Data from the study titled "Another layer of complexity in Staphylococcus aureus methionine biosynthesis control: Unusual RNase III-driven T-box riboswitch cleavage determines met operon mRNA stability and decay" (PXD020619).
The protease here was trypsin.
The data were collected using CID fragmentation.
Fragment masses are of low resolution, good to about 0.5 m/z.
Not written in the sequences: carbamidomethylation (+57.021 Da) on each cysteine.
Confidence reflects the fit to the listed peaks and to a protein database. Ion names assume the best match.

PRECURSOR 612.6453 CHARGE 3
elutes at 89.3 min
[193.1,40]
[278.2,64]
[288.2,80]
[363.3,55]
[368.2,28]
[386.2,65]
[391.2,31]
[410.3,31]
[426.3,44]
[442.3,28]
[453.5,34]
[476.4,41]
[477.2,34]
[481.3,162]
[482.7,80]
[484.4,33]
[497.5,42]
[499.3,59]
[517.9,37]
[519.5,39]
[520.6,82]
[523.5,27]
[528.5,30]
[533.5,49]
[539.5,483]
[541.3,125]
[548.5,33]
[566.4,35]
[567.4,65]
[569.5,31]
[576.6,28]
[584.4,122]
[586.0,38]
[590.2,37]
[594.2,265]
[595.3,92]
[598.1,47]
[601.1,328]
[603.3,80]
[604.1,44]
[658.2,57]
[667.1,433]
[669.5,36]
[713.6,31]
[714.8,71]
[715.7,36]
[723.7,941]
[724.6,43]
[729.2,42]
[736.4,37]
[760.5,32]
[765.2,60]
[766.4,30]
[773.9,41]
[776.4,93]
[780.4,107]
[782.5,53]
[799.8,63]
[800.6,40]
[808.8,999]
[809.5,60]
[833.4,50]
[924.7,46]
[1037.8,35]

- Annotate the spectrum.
  833.4 is y6, 541.3 is y8++ +TF, 667.1 is y10++ +NH, 723.7 is y11++ +I, 780.4 is y12++ +I, 520.6 is y12+++, 808.8 is y13++ +G, 539.5 is y13+++, 278.2 is b3 +GYG, 391.2 is b4 +I, 410.3 is y3-H2O, 193.1 is a2, 482.7 is y11+++ or y7-NH3++

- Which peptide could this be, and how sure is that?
  GYGIINHTFEEFRPR (confidence 0.99)

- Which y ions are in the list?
  y6, y8, y10, y11, y12 and y13.

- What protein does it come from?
  Large ribosomal subunit assembly factor BipA (bipA, A0A0H3KC48), residues 464 to 478.